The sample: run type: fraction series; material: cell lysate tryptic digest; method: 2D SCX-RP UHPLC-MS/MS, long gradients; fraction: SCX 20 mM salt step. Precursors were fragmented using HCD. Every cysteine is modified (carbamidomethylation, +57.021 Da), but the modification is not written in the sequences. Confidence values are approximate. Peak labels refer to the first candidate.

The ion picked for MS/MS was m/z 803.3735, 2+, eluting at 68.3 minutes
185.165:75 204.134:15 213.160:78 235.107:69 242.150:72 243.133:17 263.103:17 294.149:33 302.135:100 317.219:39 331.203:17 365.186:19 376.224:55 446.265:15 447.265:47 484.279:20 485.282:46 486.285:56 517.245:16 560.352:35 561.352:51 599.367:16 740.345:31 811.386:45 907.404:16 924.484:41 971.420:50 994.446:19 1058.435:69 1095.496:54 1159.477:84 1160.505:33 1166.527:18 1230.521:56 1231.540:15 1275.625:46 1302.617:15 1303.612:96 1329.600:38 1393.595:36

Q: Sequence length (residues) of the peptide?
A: Peptide length = 14 residues.

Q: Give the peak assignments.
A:
294.149 → y2
365.186 → y3
740.345 → y6
811.386 → y7
971.420 → y8
1058.435 → y9
1159.477 → y10
1230.521 → y11
1393.595 → y12
213.160 → b2
376.224 → b3
447.265 → b4
994.446 → y9-CH4SO
1095.496 → y10-CH4SO
1166.527 → y11-CH4SO
1329.600 → y12-CH4SO
185.165 → a2
235.107 → YA internal

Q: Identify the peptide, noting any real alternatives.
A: VLYATSCANNFAM[+15.9949]K
How sure: almost certain
Alternative assignments: -

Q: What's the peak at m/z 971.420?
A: What appears at m/z 971.420 is y8, namely the last 8 residues (CANNFAMK), charge 1+.

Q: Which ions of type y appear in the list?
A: y2, y3, y6, y7, y8, y9, y10, y11 and y12.

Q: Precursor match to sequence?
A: The theoretical value, m/z 803.3736, yields a relative error of -0.2 ppm.

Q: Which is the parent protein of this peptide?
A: DNA polymerase epsilon subunit 3 (POLE3, Q9NRF9), residues 45 to 58.